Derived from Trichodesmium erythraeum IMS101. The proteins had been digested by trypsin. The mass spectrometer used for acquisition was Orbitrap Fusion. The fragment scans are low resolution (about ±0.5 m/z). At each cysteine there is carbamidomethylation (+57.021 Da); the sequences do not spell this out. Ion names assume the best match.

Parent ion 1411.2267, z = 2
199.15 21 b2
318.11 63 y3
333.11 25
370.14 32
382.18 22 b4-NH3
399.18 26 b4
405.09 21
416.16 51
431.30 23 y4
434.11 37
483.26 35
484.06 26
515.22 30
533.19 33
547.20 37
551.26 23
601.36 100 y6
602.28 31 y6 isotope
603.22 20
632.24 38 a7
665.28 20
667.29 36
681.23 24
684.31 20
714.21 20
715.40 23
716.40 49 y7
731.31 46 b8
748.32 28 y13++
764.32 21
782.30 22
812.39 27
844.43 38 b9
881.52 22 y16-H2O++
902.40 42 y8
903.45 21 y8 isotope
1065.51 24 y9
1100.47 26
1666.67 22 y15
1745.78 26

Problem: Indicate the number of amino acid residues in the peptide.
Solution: 27 residues.

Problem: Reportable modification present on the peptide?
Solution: Yes, as follows: oxidation on M6.

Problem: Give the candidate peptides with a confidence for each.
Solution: VVVTGM[Oxidation]GAITPIGNTLSEYWDGLLNGK [very high]

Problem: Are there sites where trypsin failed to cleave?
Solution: Missed cleavages: none.

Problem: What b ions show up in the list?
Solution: b2, b4, b8 and b9.

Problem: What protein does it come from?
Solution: 3-oxoacyl-[acyl-carrier-protein] synthase 2 (Tery_0451, Q119B4), residues 9 to 35.

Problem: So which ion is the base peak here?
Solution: The peak at m/z 601.36 is assigned to y6, which represents the last 6 residues (GLLNGK), charge 1+.